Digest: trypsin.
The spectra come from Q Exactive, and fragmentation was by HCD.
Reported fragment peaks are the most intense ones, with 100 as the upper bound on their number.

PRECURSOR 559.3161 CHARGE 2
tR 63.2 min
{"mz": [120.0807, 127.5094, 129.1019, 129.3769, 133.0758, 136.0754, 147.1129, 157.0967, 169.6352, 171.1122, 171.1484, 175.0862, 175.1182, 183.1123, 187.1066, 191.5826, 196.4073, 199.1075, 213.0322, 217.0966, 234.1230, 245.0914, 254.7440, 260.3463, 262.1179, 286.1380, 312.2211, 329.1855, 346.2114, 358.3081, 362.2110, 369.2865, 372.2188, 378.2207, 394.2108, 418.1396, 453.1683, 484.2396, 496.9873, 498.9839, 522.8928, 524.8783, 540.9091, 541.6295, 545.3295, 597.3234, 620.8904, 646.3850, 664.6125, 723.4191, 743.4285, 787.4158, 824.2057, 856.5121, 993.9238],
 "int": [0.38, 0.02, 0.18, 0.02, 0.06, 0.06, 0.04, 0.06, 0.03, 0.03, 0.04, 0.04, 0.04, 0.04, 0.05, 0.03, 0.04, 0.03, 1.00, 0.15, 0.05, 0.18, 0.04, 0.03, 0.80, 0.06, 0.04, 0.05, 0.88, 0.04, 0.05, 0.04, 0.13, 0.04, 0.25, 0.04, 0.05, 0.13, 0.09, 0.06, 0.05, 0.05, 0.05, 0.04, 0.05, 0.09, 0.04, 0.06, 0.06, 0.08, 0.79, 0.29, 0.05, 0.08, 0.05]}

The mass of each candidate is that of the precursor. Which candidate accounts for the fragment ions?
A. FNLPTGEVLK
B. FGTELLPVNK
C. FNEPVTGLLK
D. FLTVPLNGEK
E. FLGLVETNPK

FNLPTGEVLK, labeled A. Matched b and y ion counts: 7 for A, 1 for B, 3 for C, 3 for D and 1 for E.

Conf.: very high, 99%
Fragment annotation: b2 = 262.12, y7 = 743.43, imm(F) = 120.08, b2-NH3 = 245.09, y1-H2O = 129.10, int(PTGEV) = 484.24, y7(2+) = 372.22, int(PTGEVL) = 597.32, y8 = 856.51, y6 = 646.39, int(GEV) = 286.14, a2 = 234.12, y5 = 545.33, y1 = 147.11